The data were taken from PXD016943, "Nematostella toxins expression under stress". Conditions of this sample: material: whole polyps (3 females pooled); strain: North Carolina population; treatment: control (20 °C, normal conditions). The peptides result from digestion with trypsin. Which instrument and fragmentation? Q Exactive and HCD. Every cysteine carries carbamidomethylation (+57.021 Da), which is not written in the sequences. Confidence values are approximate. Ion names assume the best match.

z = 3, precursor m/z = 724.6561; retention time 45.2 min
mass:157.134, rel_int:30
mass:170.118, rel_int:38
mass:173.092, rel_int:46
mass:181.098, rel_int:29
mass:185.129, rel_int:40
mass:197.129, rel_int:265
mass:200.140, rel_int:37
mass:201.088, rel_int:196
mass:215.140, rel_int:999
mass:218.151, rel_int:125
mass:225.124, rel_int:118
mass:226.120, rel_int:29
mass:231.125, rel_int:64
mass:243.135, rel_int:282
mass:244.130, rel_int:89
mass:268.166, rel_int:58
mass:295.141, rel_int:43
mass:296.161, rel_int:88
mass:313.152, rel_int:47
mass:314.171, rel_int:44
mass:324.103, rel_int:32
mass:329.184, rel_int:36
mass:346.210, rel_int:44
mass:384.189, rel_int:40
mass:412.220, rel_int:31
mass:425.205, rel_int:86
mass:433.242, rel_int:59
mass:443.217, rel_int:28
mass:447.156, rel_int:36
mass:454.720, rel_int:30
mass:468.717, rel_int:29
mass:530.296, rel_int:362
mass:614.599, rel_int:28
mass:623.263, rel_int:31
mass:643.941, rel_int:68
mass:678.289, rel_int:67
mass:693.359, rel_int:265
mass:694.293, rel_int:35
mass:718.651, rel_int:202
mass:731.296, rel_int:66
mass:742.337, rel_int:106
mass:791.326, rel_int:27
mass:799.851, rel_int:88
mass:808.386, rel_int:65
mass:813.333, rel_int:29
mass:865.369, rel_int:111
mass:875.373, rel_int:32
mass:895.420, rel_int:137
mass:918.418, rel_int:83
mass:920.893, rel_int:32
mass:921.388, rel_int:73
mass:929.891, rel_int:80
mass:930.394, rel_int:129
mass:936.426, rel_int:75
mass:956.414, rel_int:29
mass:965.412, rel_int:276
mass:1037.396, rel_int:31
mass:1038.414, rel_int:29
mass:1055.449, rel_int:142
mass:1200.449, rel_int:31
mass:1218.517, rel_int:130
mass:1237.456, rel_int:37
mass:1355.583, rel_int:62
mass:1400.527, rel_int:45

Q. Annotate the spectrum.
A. 218.151 y2 +AK | 346.210 y3 +Q | 433.242 y4 +S | 530.296 y5 +P | 693.359 y6 +Y | 808.386 y7 +D | 895.420 y8 +S | 1055.449 y9 +C | 1218.517 y10 +Y | 1355.583 y11 +H | 678.289 y11++ | 742.337 y12++ +K | 799.851 y13++ +D | 865.369 y14++ +M | 929.891 y15++ +E | 965.412 y16++ +A | 643.941 y16+++ | 243.135 b2 +EL | 314.171 b3 +A | 443.217 b4 +E | 200.140 y2-H2O | 329.184 y3-NH3 | 1038.414 y9-NH3 | 920.893 y15-H2O++ | 921.388 y15-NH3++ | 956.414 y16-H2O++ | 225.124 b2-H2O | 296.161 b3-H2O | 425.205 b4-H2O | 936.426 b8-H2O | 468.717 b8-H2O++ | 731.296 b12-H2O++ | 215.140 a2 | 718.651 precursor-H2O+++ | 157.134 internal LA-CO | 173.092 internal AE-CO | 185.129 internal LA | 201.088 internal AE | 244.130 internal DK | 295.141 internal PSQ-H2O | 313.152 internal PSQ | 324.103 internal YC | 384.189 internal PSQA | 447.156 internal AEMD | 930.394 y15++ M+1

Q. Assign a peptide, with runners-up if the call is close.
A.
1) ELAEMDKHYCSDYPSQAK, 99%